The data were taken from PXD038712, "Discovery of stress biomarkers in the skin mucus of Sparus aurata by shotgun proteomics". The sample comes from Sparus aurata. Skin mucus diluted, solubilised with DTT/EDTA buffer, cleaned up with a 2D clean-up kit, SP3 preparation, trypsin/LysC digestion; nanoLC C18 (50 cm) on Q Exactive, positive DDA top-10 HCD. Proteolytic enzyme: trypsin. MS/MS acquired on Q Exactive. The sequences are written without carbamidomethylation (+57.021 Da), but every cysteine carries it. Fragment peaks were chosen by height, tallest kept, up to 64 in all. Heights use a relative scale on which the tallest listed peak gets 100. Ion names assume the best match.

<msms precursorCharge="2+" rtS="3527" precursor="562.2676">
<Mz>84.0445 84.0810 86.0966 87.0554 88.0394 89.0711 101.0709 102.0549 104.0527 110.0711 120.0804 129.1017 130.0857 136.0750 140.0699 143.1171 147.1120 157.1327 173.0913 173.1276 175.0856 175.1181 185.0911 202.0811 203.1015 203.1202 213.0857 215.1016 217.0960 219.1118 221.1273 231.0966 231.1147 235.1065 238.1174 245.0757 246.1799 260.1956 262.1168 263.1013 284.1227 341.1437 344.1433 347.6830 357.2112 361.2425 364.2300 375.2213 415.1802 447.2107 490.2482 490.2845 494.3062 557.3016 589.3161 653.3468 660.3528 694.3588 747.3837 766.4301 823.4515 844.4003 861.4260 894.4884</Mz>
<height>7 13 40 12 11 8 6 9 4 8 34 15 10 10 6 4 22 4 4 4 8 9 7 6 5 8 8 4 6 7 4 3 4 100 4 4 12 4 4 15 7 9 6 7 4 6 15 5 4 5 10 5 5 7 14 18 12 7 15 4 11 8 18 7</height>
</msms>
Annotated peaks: 84.0445 imm(E-H2O) | 84.0810 imm(K-NH3) | 87.0554 imm(N) | 88.0394 a1 | 102.0549 imm(E) | 120.0804 imm(F) | 129.1017 y1-H2O | 130.0857 y1-NH3 | 147.1120 y1 | 202.0811 int(NS) | 215.1016 int(VD) | 235.1065 a2 | 245.0757 int(DE) | 246.1799 y2 | 262.1168 int(FN) | 263.1013 b2 | 344.1433 int(VDE) | 357.2112 y3-H2O | 375.2213 y3 | 415.1802 int(AVDE) | 490.2482 y4 | 589.3161 y5 | 660.3528 y6 | 747.3837 y7 | 844.4003 y8-NH3 | 861.4260 y8
Peptide: DFNSAVDEVK, probability 99%
Modifications: none; Precursor mass error: +1.2 ppm; Matched intensity: 57%; Cleavages seen: 8 of 9; Organism: Sparus aurata; Neutral mass: 1122.521 Da; Residues the ladder does not order: D1-F2
Probably co-isolated: ETAGLYETLK (2+, m/z 562.80): 231.0966 b2 | 260.1956 y2 | 361.2425 y3 | 490.2845 y4 | 653.3468 y5 | 766.4301 y6 | 823.4515 y7 | 894.4884 y8